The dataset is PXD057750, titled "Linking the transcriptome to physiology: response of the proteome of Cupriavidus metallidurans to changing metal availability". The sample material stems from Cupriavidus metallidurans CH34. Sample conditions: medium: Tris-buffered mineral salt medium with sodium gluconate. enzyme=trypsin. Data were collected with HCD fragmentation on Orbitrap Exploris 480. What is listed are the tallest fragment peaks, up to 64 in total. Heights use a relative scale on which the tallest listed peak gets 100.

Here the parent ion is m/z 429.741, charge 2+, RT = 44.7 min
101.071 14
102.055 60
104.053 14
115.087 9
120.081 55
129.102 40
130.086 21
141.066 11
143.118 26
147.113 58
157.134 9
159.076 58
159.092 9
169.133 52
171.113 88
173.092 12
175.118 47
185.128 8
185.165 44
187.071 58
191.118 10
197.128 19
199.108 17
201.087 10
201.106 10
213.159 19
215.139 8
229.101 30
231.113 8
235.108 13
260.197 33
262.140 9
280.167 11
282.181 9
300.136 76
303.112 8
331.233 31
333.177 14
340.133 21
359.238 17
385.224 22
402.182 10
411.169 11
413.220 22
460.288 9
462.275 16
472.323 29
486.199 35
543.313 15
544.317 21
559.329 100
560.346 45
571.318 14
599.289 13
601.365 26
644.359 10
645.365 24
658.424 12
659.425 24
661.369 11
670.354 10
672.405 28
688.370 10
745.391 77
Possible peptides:
  LGEPMAIK (confidence 99%)
Modifications: none
Matched intensity: 43%
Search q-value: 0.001
Source protein: Uncharacterized protein (Rmet_2016, Q1LLT1)
Precursor neutral mass: 857.467 Da
Order taken from the database: none
Peak identities:
| m/z | ion |
|---|---|
| 102.055 | imm. E |
| 104.053 | imm. M |
| 129.102 | y1-H2O |
| 130.086 | y1-NH3 |
| 143.118 | a2 |
| 147.113 | y1 |
| 171.113 | b2 |
| 260.197 | y2 |
| 280.167 | y5++ |
| 300.136 | internal PMA |
| 331.233 | y3 |
| 413.220 | internal PMAI |
| 462.275 | y4 |
| 559.329 | y5 |
| 599.289 | b6 |
| 670.354 | y6-H2O |
| 688.370 | y6 |
| 745.391 | y7 |